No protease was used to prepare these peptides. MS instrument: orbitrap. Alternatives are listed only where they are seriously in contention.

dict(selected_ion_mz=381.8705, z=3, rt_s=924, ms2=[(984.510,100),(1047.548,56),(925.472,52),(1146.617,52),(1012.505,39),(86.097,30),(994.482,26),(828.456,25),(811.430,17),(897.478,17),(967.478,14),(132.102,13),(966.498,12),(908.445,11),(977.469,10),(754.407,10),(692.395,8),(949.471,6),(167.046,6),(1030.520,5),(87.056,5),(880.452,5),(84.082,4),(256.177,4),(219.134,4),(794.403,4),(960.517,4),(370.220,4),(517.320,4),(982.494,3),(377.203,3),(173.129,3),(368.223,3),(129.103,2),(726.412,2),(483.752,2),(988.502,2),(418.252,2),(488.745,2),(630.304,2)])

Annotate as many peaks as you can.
{"y1": 132.10, "y2": 219.13, "b2": 256.18, "b3": 370.22, "b6": 754.41, "b7": 811.43, "b8": 925.47, "b9": 1012.51, "b7-NH3": 794.40, "b8-NH3": 908.45, "a6": 726.41, "a8": 897.48, "a9": 984.51, "imm L/I": 86.10, "imm N": 87.06}

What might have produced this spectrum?
RVNNNRGNSL
Match confidence: very strong

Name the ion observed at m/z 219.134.
m/z 219.134 is assigned as y2, that is, the last 2 residues (SL), charge 1+.

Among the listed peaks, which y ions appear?
y1 and y2.

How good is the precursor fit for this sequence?
m/z calculated: 381.8708. Resulting error: -0.7 ppm.

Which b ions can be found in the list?
b2, b3, b6, b7, b8 and b9.